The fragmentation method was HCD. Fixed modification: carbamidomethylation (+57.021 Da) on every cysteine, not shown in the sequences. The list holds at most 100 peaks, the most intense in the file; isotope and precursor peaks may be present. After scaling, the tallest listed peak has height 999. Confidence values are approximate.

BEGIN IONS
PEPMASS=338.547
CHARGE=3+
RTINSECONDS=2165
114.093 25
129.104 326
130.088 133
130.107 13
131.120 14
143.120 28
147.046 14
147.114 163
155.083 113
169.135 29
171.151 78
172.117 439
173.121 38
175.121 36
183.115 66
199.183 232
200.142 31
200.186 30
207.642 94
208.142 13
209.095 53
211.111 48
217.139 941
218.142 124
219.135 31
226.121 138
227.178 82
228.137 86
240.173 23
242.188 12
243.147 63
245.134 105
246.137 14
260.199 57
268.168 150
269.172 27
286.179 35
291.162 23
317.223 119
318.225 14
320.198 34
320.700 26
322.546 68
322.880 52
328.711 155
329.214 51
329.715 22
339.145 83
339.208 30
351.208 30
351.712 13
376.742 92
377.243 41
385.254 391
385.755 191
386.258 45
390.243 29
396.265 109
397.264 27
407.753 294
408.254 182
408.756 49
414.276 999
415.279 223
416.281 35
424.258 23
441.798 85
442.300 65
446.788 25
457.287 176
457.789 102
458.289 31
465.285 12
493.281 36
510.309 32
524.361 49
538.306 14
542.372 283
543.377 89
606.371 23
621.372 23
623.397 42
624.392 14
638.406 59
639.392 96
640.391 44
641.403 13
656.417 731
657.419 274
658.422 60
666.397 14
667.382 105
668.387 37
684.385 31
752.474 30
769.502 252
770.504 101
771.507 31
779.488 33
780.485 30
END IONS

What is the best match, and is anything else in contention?
MILNKPGLK
Probability: 99%
Other candidates: none

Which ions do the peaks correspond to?
147.114: y1+, 260.199: y2+, 317.223: y3+, 414.276: y4+, 207.642: y4++, 542.372: y5+, 656.417: y6+, 328.711: y6++, 769.502: y7+, 385.254: y7++, 441.798: y8++, 245.134: b2+, 129.104: y1-H2O+, 130.088: y1-NH3+, 242.188: y2-H2O+, 396.265: y4-H2O+, 639.392: y6-NH3+, 320.198: y6-NH3++, 752.474: y7-NH3+, 376.742: y7-NH3++, 217.139: a2+, 155.083: int(PG), 199.183: int(IL-CO), 200.142: int(LN-CO), 227.178: int(IL), 228.137: int(LN), 243.147: int(NK), 268.168: int(PGL), 130.107: y1-H2O+ M+1, 200.186: int(IL-CO) M+1, 208.142: y4++ M+1, 218.142: a2+ M+1, 246.137: b2+ M+1, 269.172: int(PGL) M+1, 318.225: y3+ M+1, 320.700: y6-NH3++ M+1, 329.214: y6++ M+1, 329.715: y6++ M+2, 377.243: y7-NH3++ M+1, 385.755: y7++ M+1, 386.258: y7++ M+2, 415.279: y4+ M+1, 416.281: y4+ M+2, 442.300: y8++ M+1, 543.377: y5+ M+1, 640.391: y6-NH3+ M+1, 657.419: y6+ M+1, 658.422: y6+ M+2, 770.504: y7+ M+1, 771.507: y7+ M+2

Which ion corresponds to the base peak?
At m/z 414.276: y4+, corresponding to the last 4 residues (PGLK), charge 1+.